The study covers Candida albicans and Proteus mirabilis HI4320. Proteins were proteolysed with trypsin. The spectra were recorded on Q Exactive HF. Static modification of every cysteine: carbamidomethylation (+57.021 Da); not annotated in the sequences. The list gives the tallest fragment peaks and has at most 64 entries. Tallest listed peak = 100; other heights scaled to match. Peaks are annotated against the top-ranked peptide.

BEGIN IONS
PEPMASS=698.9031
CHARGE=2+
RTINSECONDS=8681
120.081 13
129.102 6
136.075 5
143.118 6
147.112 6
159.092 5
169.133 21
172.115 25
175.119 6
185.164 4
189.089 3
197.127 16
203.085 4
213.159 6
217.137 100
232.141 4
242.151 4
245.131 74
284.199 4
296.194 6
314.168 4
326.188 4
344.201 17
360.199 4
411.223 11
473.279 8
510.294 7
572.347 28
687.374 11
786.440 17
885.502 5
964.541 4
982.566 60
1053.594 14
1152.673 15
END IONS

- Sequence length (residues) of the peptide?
  13 residues in total.

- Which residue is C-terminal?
  R = arginine.

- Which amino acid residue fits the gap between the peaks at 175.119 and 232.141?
  The interval measures 57.022 and matches glycine (G), residue mass 57.021.

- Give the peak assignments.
  y1 175.119 | y2 232.141 | y3 360.199 | y4 473.279 | y5 572.347 | y6 687.374 | y7 786.440 | y8 885.502 | y9 982.566 | y10 1053.594 | y11 1152.673 | b2 245.131 | b3 344.201 | y9-H2O 964.541 | b3-H2O 326.188 | a2 217.137 | internal PV-CO 169.133 | internal IV-CO 185.164 | internal PV 197.127 | internal IV 213.159 | internal LQ 242.151 | internal PVV 296.194 | internal VVD 314.168 | internal PVVD 411.223 | internal PVVDV 510.294

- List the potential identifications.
  MIVAPVVDVLQGR (confidence 99%)

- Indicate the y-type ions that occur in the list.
  y1, y2, y3, y4, y5, y6, y7, y8, y9, y10 and y11.

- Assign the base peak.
  The m/z 217.137 peak is a2, meaning the first 2 residues (MI), charge 1+, minus CO.